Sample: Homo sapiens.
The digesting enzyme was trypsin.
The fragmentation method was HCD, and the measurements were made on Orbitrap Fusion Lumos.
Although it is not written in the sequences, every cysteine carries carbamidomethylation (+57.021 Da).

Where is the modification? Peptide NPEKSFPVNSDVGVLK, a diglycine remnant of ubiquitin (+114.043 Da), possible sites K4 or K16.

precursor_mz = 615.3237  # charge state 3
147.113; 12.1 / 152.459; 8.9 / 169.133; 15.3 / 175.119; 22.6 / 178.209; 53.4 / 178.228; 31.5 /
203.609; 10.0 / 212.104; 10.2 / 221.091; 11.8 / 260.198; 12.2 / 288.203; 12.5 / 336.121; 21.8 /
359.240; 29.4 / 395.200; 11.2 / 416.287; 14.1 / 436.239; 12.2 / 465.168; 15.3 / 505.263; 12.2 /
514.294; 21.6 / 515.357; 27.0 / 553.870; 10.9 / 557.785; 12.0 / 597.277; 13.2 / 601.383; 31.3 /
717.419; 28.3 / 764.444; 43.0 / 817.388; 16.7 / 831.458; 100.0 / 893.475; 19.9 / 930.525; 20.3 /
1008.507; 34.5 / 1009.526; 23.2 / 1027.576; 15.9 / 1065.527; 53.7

K4 accounts for y10++ at 514.294, y5 at 515.357 and y7 at 717.419, which K16 cannot do. The location is K4: NPEK(+114.04)SFPVNSDVGVLK.

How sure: high, 99%
Ions assigned: y1 (147.11) | b2 (212.10) | y2 (260.20) | y4 (416.29) | y10++ (514.29) | y5 (515.36) | y7 (717.42) | b6 (817.39) | y8 (831.46) | y9 (930.53) | y10 (1027.58)